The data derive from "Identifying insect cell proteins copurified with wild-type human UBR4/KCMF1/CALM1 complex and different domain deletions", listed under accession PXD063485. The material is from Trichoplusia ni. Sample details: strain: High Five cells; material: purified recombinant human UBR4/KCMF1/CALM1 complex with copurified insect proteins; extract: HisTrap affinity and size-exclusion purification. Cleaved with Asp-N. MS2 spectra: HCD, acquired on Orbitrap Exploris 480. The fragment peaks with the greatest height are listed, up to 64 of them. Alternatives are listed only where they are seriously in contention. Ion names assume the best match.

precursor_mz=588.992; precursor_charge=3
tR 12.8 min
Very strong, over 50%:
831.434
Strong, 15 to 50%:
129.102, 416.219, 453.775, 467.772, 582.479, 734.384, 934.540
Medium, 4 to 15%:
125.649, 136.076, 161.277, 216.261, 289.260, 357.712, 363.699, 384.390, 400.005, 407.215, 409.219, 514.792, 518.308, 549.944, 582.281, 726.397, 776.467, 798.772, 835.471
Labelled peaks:
  518.308 y4
  734.384 y6 +SE
  831.434 y7 +P
  416.219 y7++
  835.471 b7
  934.540 b8 +V
  467.772 b8++
  407.215 y7-H2O++
  726.397 internal PSEQRK
  136.076 Imm-Y
Best match: ASKKEKYVPSEQRKS
Estimated confidence: very likely, 90%
Modified residues: none | Elemental formula: C76H129N23O25 | Calculated mass: 1763.9530 Da | Matched intensity: 56% | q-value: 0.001 | Taxon: Trichoplusia ni | Observed mass: 1763.954 Da | Peptide ends: one end was not made by the enzyme